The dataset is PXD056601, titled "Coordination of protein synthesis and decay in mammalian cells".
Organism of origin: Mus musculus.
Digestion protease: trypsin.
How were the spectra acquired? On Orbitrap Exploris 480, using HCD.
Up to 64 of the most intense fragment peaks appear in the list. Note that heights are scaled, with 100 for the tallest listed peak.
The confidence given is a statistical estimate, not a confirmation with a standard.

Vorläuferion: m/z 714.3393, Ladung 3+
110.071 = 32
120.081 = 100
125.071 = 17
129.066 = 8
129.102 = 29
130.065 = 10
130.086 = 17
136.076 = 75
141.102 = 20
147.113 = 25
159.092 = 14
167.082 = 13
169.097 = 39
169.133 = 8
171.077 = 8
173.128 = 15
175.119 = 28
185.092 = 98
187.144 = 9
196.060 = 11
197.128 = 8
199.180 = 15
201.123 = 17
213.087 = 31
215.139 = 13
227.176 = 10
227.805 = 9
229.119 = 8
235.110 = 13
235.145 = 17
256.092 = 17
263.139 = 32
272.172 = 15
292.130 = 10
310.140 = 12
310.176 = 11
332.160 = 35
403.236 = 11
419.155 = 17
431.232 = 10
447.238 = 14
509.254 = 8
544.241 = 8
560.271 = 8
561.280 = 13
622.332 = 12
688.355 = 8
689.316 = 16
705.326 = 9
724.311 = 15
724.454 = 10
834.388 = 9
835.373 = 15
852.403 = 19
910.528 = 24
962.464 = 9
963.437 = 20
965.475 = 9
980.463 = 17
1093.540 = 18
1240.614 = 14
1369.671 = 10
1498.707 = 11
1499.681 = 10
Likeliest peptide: DPPAYVEEFLQQYNHYK (99%)
Elemental formula: C100H137N23O30
Calculated mass: 2139.9902 Da
Precursor mass error: +2.8 ppm
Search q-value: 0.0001
Identified fragments: 110.071 immonium H | 120.081 immonium F | 129.102 y1-H2O | 130.086 y1-NH3 | 136.076 immonium Y | 141.102 int. PA-CO | 147.113 y1 | 169.097 int. PA | 185.092 a2 | 201.123 int. VE-CO | 213.087 b2 | 229.119 int. VE | 235.110 int. AY | 235.145 int. YV-CO | 263.139 int. YV | 292.130 b3-H2O | 310.140 b3 | 310.176 y2 | 332.160 int. PAY | 431.232 int. PAYV | 447.238 y3 | 544.241 b5 | 560.271 int. PAYVE | 561.280 y4 | 689.316 int. PAYVEE | 835.373 y6-NH3 | 852.403 y6 | 963.437 y7-NH3 | 980.463 y7 | 1093.540 y8 | 1240.614 y9 | 1369.671 y10 | 1498.707 y11